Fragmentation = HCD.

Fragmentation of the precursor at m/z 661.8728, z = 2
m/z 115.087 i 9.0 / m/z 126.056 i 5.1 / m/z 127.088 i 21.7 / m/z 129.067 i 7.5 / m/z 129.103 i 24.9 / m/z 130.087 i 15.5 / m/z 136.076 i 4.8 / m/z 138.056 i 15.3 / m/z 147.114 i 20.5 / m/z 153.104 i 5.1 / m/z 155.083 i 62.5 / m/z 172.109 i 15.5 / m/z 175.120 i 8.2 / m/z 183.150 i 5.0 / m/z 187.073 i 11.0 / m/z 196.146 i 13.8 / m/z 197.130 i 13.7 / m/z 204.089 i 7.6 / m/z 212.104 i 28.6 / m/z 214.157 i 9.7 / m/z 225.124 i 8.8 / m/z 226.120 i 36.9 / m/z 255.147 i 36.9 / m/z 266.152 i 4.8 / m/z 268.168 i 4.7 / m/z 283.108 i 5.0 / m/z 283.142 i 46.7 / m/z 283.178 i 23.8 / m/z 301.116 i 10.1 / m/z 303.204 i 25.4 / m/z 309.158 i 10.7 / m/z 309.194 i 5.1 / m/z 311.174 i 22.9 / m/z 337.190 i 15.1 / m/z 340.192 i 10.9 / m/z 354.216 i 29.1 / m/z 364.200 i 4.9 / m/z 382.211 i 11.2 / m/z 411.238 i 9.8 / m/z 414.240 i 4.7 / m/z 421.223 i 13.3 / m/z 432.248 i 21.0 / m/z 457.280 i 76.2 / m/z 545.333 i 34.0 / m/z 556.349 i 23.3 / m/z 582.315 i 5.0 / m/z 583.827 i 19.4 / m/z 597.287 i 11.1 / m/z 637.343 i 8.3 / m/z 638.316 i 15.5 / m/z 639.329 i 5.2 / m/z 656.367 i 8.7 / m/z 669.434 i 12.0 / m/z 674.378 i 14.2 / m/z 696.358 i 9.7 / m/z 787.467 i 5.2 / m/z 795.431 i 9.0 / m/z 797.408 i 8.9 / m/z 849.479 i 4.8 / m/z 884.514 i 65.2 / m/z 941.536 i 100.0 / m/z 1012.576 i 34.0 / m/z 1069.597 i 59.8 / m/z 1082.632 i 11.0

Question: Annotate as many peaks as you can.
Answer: 127.09 int. GP-CO, 129.07 int. GA, 129.10 a(2), 130.09 y(1)-NH3, 147.11 y(1), 155.08 int. GP, 187.07 int. EG, 212.10 int. GPG, 226.12 int. PGA, 268.17 int. GPL, 283.14 int. GPGA, 283.18 a(4), 303.20 y(3), 311.17 b(4), 340.19 int. PLE, 354.22 a(5), 364.20 b(5)-H2O, 382.21 b(5), 414.24 y(4)-H2O, 421.22 b(6)-H2O, 432.25 y(4), 545.33 y(5), 582.32 int. PLELE, 583.83 y(12)++, 656.37 y(6)-H2O, 674.38 y(6), 787.47 y(7), 884.51 y(8), 941.54 y(9), 1012.58 y(10), 1069.60 y(11)

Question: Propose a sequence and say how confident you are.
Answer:
1. VGPGAGPLELEGVK	near certain